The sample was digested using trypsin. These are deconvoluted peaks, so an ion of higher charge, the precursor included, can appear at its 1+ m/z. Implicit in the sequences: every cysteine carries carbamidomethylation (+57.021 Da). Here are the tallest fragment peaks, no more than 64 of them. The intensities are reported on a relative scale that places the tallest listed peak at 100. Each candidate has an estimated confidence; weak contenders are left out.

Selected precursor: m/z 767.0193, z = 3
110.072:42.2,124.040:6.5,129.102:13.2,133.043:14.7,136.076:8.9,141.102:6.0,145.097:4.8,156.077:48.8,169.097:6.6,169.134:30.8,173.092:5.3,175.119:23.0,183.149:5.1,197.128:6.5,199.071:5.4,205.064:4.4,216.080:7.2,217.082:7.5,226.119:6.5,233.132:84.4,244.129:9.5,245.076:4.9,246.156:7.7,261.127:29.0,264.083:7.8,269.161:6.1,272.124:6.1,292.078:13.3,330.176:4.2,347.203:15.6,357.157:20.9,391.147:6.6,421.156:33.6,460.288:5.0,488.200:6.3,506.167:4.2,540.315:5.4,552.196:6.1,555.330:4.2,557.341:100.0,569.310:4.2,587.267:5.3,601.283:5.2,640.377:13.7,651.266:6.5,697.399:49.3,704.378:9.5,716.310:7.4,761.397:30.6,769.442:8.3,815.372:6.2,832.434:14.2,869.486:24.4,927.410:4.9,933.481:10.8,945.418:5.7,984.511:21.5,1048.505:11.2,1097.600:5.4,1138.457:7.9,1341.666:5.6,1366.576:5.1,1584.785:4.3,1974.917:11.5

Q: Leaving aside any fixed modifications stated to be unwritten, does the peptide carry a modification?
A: Yes, the peptide carries oxidation on M1 and oxidation on M15.

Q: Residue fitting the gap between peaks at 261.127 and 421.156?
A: The spacing comes out at 160.029. That corresponds to cysteine (C) with carbamidomethylation, residue mass 160.031.

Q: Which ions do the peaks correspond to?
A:
557.341  y5
233.132  a2
697.399  y7-CH4SO
421.156  b3
761.397  y7
261.127  b2
869.486  y9-CH4SO
175.119  y1
984.511  y10-CH4SO
357.157  b3-CH4SO
347.203  y3
133.043  immonium C(cam)
832.434  y8
640.377  y6-CH4SO
292.078  int. CM
1974.917  y18-CH4SO
1048.505  y10
933.481  y9
244.129  int. DK
704.378  y6
1138.457  b9
264.083  int. CM-CO
246.156  y2
217.082  int. DT
391.147  int. CMV
651.266  b5
197.128  b2-CH4SO
488.200  b4-CH4SO
552.196  b4
945.418  b8-CH4SO
1341.666  y13-CH4SO
1097.600  y11-CH4SO
199.071  int. DT-H2O
540.315  y5-NH3
587.267  b5-CH4SO
173.092  int. TA
1366.576  b11
460.288  y4
245.076  int. DE
145.097  int. TA-CO
205.064  int. GM(+15.99)
1584.785  y15-CH4SO
330.176  y3-NH3

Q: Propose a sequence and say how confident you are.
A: M(+15.99)LCMVDKDELDTAGM(+15.99)PLTAR
Chance of being right: 99%
Alternatives: none

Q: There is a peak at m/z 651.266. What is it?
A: mz=651.266; ion=b5; description=the first 5 residues (MLCMV), charge 1+